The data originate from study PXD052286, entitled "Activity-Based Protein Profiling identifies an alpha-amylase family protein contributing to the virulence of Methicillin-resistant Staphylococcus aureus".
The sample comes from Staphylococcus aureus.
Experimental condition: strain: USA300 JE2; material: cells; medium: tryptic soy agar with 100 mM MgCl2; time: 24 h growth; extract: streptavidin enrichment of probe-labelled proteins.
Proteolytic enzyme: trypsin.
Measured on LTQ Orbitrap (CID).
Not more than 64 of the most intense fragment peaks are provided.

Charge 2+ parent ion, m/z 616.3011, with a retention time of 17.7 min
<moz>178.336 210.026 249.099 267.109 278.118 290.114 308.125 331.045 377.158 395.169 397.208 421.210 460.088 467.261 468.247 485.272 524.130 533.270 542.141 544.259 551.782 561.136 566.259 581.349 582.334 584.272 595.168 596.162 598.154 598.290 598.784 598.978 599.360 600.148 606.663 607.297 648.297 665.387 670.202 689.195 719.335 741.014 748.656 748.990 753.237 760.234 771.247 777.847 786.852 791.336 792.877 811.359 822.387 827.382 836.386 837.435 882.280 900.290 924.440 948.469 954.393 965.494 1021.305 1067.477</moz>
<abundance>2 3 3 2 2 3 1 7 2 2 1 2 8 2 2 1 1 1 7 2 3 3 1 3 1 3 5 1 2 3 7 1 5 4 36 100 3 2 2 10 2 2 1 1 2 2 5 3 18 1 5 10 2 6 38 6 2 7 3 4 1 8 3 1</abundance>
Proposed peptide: EHQGDLEYLK
Assignment confidence: 0.90
PTMs: none
Chemical formula: C54H82N14O19
Backbone bonds with an ion: 4 of 9
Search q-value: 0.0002
Assigned peaks:
665.39 y5
837.44 y7
965.49 y8
551.78 y9^2
267.11 b2
395.17 b3
948.47 y8-NH3
249.10 b2-H2O
377.16 b3-H2O
791.34 b7-H2O
954.39 b8-H2O
1067.48 b9-H2O
607.30 p-H2O^2